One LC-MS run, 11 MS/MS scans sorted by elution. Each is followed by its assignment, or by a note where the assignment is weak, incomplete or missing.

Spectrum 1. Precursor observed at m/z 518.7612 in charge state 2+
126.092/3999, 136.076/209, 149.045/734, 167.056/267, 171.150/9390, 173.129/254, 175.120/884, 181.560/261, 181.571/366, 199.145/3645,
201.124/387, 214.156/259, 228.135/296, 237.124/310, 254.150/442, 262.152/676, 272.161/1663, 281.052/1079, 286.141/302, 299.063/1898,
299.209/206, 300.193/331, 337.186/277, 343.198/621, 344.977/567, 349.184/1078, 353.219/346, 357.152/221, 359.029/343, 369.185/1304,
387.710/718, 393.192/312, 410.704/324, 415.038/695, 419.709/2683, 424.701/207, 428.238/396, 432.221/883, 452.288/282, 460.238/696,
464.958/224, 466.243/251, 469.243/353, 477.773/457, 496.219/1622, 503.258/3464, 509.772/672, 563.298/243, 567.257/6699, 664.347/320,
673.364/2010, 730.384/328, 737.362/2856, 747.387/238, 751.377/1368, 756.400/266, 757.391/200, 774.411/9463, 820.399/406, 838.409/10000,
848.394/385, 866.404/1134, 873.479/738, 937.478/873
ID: K[Acetyl]DSTK[Acetyl]MSR
Confidence: uncertain, 40%
Matched peaks: imm K(ac)-NH3 at 126.092 | y1 at 175.120 | y2 at 262.152 | b2 at 286.141 | y3 at 393.192 | y7-H2O^2+ at 424.701 | y4 at 563.298 | y5 at 664.347 | y6 at 751.377 | y7-H2O at 848.394 | y7 at 866.404

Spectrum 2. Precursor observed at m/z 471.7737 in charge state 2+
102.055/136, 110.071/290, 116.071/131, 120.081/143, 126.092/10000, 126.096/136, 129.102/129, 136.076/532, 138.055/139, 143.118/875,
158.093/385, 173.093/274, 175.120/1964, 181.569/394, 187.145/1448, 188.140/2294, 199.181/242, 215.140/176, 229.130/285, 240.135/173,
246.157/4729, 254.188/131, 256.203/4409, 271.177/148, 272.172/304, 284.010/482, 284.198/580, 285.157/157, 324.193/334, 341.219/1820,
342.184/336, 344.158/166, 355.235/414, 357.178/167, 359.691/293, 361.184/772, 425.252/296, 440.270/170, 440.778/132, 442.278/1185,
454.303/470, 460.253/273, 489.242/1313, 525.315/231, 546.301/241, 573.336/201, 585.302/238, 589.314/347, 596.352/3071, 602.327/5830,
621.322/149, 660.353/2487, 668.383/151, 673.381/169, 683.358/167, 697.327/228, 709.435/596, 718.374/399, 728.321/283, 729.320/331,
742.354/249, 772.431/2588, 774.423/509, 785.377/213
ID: K[Acetyl]K[Acetyl]LQDAR
Confidence: probable, 90%
Matched peaks: imm K(ac)-NH3 at 126.092 | a1 at 143.118 | y1-NH3 at 158.093 | y1 at 175.120 | y2-NH3 at 229.130 | y2 at 246.157 | b2-NH3 at 324.193 | b2 at 341.219 | y3-NH3 at 344.158 | int. LQD at 357.178 | y3 at 361.184 | b3 at 454.303 | y4 at 489.242 | y5-NH3 at 585.302 | y5 at 602.327 | y6 at 772.431

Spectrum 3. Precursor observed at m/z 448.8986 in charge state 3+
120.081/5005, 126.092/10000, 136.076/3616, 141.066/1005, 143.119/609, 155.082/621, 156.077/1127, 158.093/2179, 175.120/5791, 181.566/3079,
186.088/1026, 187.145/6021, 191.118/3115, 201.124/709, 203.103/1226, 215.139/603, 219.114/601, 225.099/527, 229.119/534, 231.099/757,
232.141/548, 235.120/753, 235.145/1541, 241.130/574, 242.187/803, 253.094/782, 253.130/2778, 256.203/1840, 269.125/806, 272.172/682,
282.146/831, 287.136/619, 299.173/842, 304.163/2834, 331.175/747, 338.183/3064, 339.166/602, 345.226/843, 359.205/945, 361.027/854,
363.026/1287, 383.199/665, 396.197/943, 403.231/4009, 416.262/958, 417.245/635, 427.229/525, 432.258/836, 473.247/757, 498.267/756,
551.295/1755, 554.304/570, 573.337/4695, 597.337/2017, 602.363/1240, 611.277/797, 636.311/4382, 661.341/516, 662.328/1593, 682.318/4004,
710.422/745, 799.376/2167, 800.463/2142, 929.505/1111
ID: NATEEGK[Acetyl]K[Acetyl]VER
Confidence: probable, 90%
Matched peaks: imm K(ac)-NH3 at 126.092 | imm K(ac) at 143.119 | a2 at 158.093 | y1 at 175.120 | b2 at 186.088 | b3-H2O at 269.125 | b3 at 287.136 | y2 at 304.163 | y3 at 403.231 | y4 at 573.337 | y6 at 800.463 | y7 at 929.505

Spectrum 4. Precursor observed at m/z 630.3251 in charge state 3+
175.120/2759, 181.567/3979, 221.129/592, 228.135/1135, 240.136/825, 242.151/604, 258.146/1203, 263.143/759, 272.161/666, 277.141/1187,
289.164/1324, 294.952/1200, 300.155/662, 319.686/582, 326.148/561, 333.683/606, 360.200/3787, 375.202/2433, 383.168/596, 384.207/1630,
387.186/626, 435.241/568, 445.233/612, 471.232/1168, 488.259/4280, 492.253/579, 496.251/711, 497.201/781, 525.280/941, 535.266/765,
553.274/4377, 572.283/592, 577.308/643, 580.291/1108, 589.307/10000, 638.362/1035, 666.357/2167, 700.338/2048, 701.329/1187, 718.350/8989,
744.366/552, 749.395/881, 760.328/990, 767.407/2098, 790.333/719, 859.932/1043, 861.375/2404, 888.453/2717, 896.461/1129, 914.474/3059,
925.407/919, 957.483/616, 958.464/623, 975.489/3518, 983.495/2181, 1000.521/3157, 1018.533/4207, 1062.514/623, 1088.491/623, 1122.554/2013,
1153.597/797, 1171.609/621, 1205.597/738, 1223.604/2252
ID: K[Acetyl]GSTHITFSK[Acetyl]ETQANR
Confidence: probable, 90%
Matched peaks: y1 at 175.120 | b2 at 228.135 | int. SK[Acetyl]-H2O at 240.136 | int. SK[Acetyl] at 258.146 | int. K[Acetyl]E-CO at 272.161 | b5^2+ at 277.141 | y2 at 289.164 | int. K[Acetyl]E at 300.155 | int. STH at 326.148 | b6^2+ at 333.683 | y3 at 360.200 | b7-H2O^2+ at 375.202 | int. GSTH at 383.168 | b7^2+ at 384.207 | int. SK[Acetyl]E at 387.186 | y4-NH3 at 471.232 | y4 at 488.259 | b9-H2O^2+ at 492.253 | a5 at 525.280 | b5-H2O at 535.266 | b5 at 553.274 | y5-NH3 at 572.283 | b10-H2O^2+ at 577.308 | y5 at 589.307 | a6 at 638.362 | b6 at 666.357 | y6-H2O at 700.338 | y6-NH3 at 701.329 | y6 at 718.350 | b7-H2O at 749.395 | b7 at 767.407 | y15^2+ at 859.932 | y7 at 888.453 | b8-H2O at 896.461 | b8 at 914.474 | y8-H2O at 957.483 | y8-NH3 at 958.464 | y8 at 975.489 | b9-H2O at 983.495 | y9 at 1122.554 | b10-H2O at 1153.597 | b10 at 1171.609 | y10-H2O at 1205.597 | y10 at 1223.604

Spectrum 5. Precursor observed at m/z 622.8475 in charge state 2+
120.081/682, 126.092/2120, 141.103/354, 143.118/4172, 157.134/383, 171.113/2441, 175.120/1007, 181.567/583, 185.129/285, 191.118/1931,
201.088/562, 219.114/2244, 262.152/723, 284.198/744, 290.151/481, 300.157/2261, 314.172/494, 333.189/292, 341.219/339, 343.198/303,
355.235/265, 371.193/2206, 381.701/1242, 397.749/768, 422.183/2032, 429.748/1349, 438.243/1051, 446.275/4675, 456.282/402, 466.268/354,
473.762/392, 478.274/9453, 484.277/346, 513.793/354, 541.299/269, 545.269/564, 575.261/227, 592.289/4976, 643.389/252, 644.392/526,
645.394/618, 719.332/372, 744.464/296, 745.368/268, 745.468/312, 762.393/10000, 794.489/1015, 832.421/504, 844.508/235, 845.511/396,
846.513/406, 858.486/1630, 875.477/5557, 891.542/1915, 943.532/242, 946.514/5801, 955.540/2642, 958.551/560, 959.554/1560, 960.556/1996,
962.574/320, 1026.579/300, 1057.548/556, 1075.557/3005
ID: AFAPPK[Acetyl]M[Oxidation]VK[Acetyl]R
Confidence: outside chance, 35%
Matched peaks: imm F at 120.081 | imm K(ac)-NH3 at 126.092 | imm K(ac) at 143.118 | y1 at 175.120 | a2 at 191.118 | b2 at 219.114 | b3 at 290.151 | y6-CH4SO^2+ at 397.749 | y6^2+ at 429.748 | y7-CH4SO^2+ at 446.275 | y7^2+ at 478.274 | y8^2+ at 513.793 | y6-CH4SO at 794.489 | y6 at 858.486 | y7-CH4SO at 891.542 | y7 at 955.540 | y8 at 1026.579

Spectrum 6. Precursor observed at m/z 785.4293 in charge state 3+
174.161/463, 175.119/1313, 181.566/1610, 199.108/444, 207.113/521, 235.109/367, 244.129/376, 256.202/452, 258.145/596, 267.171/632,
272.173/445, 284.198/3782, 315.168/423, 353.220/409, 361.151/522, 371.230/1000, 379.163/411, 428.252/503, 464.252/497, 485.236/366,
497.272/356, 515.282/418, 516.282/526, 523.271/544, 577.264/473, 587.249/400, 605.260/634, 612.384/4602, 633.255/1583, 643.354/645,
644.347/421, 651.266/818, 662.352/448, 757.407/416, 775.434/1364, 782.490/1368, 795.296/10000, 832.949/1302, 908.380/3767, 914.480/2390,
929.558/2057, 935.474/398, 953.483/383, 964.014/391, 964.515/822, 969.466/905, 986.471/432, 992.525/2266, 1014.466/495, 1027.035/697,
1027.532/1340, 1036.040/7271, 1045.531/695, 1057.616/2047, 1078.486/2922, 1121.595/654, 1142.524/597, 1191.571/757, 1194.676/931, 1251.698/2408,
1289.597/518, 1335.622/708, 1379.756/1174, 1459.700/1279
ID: LK[Acetyl]SGVYDK[Acetyl]QGHQFK[Acetyl]PQLVR
Confidence: probable, 90%
Matched peaks: y1 at 175.119 | int. SGV at 244.129 | a2 at 256.202 | int. K[Acetyl]S at 258.145 | b2-NH3 at 267.171 | b2 at 284.198 | int. K[Acetyl]SG at 315.168 | b3-H2O at 353.220 | b3 at 371.230 | b4 at 428.252 | int. YDK[Acetyl]Q at 577.264 | y5 at 612.384 | y12^2+ at 775.434 | y6 at 782.490 | y13^2+ at 832.949 | y14^2+ at 914.480 | y7 at 929.558 | y15^2+ at 964.014 | y15^2+ M+1 at 964.515 | y16^2+ at 992.525 | y17-H2O^2+ at 1027.035 | y17-NH3^2+ at 1027.532 | y17^2+ at 1036.040 | y8 at 1057.616 | y9 at 1194.676 | y10 at 1251.698 | y11 at 1379.756

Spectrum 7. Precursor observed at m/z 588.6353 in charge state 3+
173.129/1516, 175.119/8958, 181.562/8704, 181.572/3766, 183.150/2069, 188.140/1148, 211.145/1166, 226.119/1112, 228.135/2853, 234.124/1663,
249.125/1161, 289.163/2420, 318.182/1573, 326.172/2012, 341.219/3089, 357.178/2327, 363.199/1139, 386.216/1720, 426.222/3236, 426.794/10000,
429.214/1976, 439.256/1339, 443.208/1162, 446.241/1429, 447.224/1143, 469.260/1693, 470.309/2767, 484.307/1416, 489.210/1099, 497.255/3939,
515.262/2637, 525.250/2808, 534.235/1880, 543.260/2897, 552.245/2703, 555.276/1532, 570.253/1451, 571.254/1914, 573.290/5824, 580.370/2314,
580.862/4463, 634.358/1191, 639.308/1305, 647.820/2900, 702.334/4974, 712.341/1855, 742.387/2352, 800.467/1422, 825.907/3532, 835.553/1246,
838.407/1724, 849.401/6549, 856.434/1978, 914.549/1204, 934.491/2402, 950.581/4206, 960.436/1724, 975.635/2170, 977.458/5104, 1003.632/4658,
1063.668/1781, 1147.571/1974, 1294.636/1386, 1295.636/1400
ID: LGK[Acetyl]EFK[Acetyl]QFEFHNR
Confidence: probable, 90%
Matched peaks: y1 at 175.119 | y2 at 289.163 | b3 at 341.219 | int. GK[Acetyl]E at 357.178 | y3 at 426.222 | int. K[Acetyl]EF-H2O at 429.214 | int. FK[Acetyl]Q at 446.241 | int. K[Acetyl]EF at 447.224 | int. QFEF at 552.245 | y4-H2O at 555.276 | y4 at 573.290 | y9-NH3^2+ at 639.308 | y9^2+ at 647.820 | y5 at 702.334 | y10^2+ at 712.341 | y12^2+ at 825.907 | y6 at 849.401 | y7-NH3 at 960.436 | y7 at 977.458 | y8 at 1147.571 | y9 at 1294.636 | y9 M+1 at 1295.636

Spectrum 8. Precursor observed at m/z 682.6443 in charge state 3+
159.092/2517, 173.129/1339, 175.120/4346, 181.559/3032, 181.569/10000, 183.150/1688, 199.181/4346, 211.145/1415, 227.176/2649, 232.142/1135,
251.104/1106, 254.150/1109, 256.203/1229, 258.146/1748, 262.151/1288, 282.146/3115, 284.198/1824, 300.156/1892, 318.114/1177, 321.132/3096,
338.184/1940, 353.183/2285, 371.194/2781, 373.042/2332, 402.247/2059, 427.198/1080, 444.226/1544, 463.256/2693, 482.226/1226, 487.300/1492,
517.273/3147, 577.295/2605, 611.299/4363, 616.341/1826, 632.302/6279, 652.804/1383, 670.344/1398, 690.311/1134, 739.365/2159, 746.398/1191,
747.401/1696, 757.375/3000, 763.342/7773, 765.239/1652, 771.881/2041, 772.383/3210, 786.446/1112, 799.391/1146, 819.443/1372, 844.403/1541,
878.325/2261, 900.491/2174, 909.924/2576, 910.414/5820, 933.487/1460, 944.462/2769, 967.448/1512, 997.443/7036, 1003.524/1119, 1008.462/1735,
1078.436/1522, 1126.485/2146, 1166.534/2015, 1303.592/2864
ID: EK[Acetyl]AEK[Acetyl]SYESFMDDLNR
Confidence: probable, 85%
Matched peaks: y1 at 175.120 | b2-H2O at 282.146 | b2 at 300.156 | b3-H2O at 353.183 | b3 at 371.194 | y3 at 402.247 | b4-H2O at 482.226 | y4 at 517.273 | y5 at 632.302 | b5 at 670.344 | b6-H2O at 739.365 | b6 at 757.375 | y6 at 763.342 | y7 at 910.414 | y8 at 997.443 | y9 at 1126.485

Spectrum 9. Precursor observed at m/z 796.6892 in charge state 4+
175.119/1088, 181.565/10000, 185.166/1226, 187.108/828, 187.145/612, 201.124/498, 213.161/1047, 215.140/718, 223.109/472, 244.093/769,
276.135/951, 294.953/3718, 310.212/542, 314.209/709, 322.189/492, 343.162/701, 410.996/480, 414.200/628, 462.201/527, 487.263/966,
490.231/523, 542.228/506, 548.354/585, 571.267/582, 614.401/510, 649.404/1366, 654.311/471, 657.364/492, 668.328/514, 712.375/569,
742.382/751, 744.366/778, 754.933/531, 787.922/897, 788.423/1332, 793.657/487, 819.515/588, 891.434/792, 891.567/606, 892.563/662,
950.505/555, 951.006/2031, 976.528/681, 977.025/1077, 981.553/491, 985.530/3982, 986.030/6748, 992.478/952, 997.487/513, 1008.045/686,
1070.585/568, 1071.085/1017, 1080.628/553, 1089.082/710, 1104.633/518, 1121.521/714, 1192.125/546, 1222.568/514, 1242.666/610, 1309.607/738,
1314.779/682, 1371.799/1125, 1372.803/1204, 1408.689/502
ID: VLTLFQVDQK[Acetyl]PSNYHGPIDK[Acetyl]K[Acetyl]TLIFR
Confidence: probable, 90%
Matched peaks: y1 at 175.119 | a2 at 185.166 | b2 at 213.161 | b3 at 314.209 | y2 at 322.189 | int. QVD at 343.162 | int. DQK[Acetyl] at 414.200 | int. PSNY at 462.201 | int. FQVD at 490.231 | y4 at 548.354 | y5 at 649.404 | y16^3+ at 657.364 | y12^2+ at 754.933 | y6 at 819.515 | y16-H2O^2+ at 976.528 | y16-NH3^2+ at 977.025 | y16^2+ at 985.530 | y16^2+ M+1 at 986.030 | y17^2+ at 1070.585 | y17^2+ M+1 at 1071.085 | y8 at 1104.633 | y19^2+ at 1192.125 | y10 at 1314.779 | y11 at 1371.799 | y11 M+1 at 1372.803

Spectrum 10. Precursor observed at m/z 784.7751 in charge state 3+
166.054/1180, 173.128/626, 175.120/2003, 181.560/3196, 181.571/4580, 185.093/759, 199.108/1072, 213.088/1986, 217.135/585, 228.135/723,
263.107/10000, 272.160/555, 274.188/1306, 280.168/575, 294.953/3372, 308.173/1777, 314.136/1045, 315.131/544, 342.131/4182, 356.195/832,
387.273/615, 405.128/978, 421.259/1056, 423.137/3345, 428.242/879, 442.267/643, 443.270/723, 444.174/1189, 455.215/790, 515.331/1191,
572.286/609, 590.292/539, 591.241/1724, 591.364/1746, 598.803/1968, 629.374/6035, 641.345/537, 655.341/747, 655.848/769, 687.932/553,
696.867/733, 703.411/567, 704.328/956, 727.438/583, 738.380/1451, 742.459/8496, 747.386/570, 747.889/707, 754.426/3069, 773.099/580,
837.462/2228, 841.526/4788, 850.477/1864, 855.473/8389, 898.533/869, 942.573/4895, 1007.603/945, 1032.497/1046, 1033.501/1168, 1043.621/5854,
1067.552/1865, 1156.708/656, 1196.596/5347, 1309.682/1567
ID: K[Acetyl]HIK[Acetyl]YTPDELTTVLNQLVR
Confidence: probable, 90%
Matched peaks: y1 at 175.120 | int. PD-CO at 185.093 | int. TP at 199.108 | int. PD at 213.088 | int. LN at 228.135 | y2 at 274.188 | b2 at 308.173 | int. TPD at 314.136 | int. PDE at 342.131 | int. LNQ at 356.195 | y3 at 387.273 | b3 at 421.259 | b6^2+ at 428.242 | int. PDEL at 455.215 | y4 at 515.331 | b9-NH3^2+ at 590.292 | b4 at 591.364 | b9^2+ at 598.803 | y5 at 629.374 | b10^2+ at 655.341 | b10^2+ M+1 at 655.848 | b11-H2O^2+ at 696.867 | y6 at 742.459 | b12-H2O^2+ at 747.386 | b12-H2O^2+ M+1 at 747.889 | b5 at 754.426 | b6-H2O at 837.462 | y7 at 841.526 | b6 at 855.473 | y8 at 942.573 | y9 at 1043.621 | b8 at 1067.552 | y10 at 1156.708 | b9 at 1196.596 | b10 at 1309.682

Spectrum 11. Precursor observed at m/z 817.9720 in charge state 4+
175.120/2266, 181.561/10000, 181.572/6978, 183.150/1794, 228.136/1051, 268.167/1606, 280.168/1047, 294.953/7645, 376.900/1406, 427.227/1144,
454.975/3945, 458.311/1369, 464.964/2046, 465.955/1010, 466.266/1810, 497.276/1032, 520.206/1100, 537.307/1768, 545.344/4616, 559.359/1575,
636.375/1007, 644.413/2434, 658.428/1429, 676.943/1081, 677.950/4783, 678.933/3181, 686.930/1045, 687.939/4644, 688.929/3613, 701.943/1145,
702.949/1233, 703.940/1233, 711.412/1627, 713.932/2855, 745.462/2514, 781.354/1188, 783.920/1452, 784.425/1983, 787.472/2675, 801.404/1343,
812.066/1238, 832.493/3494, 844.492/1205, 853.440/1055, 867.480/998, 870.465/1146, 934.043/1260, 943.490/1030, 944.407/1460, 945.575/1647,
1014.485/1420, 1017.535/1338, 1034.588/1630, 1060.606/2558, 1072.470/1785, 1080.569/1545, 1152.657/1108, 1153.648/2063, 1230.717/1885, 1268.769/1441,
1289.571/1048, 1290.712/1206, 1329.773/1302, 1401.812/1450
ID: GVAPTASK[Acetyl]PQTPILPSPALAVK[Acetyl]DLSTVSLK[Acetyl]R
Confidence: outside chance, 35%
Matched peaks: y1 at 175.120 | b3 at 228.136 | int. VAP at 268.167 | y3 at 458.311 | int. PSPAL at 466.266 | b6 at 497.276 | int. PQTPI at 537.307 | y4 at 545.344 | y5 at 644.413 | y6 at 745.462 | y7 at 832.493 | y8 at 945.575 | y9 at 1060.606 | b11 at 1080.569 | b23-H2O^2+ at 1153.648 | y10 at 1230.717 | b13 at 1290.712 | y11 at 1329.773

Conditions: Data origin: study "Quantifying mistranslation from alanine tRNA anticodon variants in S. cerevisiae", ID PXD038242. Sample source (organism): Saccharomyces cerevisiae. Protease: trypsin. Measured on Orbitrap Eclipse (HCD).